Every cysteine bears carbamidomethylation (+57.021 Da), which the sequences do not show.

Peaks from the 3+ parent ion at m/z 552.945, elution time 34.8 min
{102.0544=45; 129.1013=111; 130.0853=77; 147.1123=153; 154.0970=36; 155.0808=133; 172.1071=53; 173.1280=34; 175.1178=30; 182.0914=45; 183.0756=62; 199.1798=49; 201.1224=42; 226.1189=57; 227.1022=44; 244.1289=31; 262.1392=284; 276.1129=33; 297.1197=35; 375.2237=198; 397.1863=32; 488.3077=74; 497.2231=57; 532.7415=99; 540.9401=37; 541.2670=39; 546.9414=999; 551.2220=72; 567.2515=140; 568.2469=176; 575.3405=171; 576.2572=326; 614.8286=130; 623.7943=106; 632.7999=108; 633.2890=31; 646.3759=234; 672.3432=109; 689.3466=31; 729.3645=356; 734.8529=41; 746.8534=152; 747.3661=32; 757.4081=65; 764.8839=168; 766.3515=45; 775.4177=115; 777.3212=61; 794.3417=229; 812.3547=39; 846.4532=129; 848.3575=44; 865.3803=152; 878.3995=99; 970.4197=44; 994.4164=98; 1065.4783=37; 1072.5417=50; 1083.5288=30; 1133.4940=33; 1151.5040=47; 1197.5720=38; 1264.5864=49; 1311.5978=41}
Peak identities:
  102.0544 imm(E)
  129.1013 y1-H2O
  130.0853 y1-NH3
  147.1123 y1
  172.1071 a2
  173.1280 int. SL-CO
  182.0914 b2-H2O
  183.0756 b2-NH3
  201.1224 int. SL
  227.1022 int. PE
  244.1289 y2-H2O
  262.1392 y2
  297.1197 b3-NH3
  375.2237 y3
  397.1863 b7-H2O++
  488.3077 y4
  497.2231 b9-H2O++
  532.7415 b10-H2O++
  546.9414 precursor-H2O+++
  568.2469 b5-NH3
  575.3405 y5
  576.2572 b11-H2O++
  614.8286 y11++
  632.7999 b12-H2O++
  633.2890 b12-NH3++
  646.3759 y6
  672.3432 y12++
  689.3466 b13-H2O++
  729.3645 y13++
  746.8534 b14-H2O++
  757.4081 y7-H2O
  764.8839 y14++
  775.4177 y7
  794.3417 b7-NH3
  846.4532 y8
  865.3803 b8-NH3
  994.4164 b9-NH3
  1072.5417 y10
  1151.5040 b11-H2O
  1264.5864 b12-H2O
Best candidate: QANDRPEAEASLLDK
Match confidence: 99%
Formula: C68H113N21O27
Matched intensity: 80%
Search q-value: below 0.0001
Protein's organism: Toxoplasma gondii
Precursor neutral mass: 1655.813 Da

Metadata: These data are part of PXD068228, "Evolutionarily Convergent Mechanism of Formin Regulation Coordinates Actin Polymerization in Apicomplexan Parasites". Sampled organism(s): Toxoplasma gondii ME49. Sample conditions: strain: ME49; extract: in-gel tryptic digest. Digestion: trypsin. Recorded on Orbitrap Eclipse.